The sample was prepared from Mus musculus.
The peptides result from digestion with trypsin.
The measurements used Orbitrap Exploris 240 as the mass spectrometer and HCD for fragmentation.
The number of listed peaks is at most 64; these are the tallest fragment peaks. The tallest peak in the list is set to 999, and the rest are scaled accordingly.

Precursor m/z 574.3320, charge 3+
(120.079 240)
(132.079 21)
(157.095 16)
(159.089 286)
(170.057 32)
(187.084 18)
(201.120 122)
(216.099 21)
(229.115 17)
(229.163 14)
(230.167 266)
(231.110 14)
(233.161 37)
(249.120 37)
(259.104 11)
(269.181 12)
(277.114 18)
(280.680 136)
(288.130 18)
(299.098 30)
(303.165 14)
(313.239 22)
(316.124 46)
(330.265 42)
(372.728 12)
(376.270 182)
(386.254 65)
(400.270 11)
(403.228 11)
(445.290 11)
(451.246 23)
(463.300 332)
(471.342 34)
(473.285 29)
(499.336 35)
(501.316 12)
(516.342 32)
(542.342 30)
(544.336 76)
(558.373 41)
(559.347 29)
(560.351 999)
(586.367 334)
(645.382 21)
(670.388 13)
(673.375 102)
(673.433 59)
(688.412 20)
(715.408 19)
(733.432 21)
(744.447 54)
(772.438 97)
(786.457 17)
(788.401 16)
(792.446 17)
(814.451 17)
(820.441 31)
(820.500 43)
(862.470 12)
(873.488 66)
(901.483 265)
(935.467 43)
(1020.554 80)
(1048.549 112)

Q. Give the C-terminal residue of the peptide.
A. Lysine [K].

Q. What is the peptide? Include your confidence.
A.
* DIK(+229.16)WEFIPSK(+229.16): very high, 99%

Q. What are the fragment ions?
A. 376.27 y1 | 463.30 y2 | 560.35 y3 | 280.68 y3^2+ | 673.43 y4 | 820.50 y5 | 229.12 b2 | 586.37 b3 | 772.44 b4 | 901.48 b5 | 451.25 b5^2+ | 1048.55 b6 | 445.29 y2-H2O | 542.34 y3-H2O | 201.12 a2 | 558.37 a3 | 744.45 a4 | 873.49 a5 | 1020.55 a6 | 249.12 int EF-CO | 259.10 int EF-H2O | 277.11 int EF | 288.13 int WE-CO | 316.12 int WE | 471.34 int IK(+229.16) | 516.34 int K(+229.16)W-CO | 544.34 int K(+229.16)W | 673.38 int K(+229.16)WE | 786.46 int IK(+229.16)WE | 820.44 int K(+229.16)WEF | 120.08 imm F | 159.09 imm W | 230.17 intact tag